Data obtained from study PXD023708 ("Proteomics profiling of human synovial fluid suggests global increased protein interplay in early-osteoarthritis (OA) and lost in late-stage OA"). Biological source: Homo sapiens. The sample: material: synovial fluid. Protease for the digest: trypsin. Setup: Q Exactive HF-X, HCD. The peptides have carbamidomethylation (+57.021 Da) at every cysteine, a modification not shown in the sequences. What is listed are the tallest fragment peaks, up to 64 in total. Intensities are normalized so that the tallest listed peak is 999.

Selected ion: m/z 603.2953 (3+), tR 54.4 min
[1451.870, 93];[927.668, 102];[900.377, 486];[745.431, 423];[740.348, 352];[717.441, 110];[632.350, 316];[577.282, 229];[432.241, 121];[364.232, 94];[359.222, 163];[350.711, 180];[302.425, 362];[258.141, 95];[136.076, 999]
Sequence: LIHGPNLYCYSDVEK (prob. 90%)
Mods: only the fixed ones
Cleavages seen: 6 of 14
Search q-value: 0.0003
Organism: Homo sapiens
Cleavage: one end was not made by the enzyme
Marked peaks: {"136.076": "Y immonium", "258.141": "y2-H2O", "364.232": "b3", "577.282": "y5", "632.350": "b6", "717.441": "a7", "740.348": "y6", "745.431": "b7", "900.377": "y7"}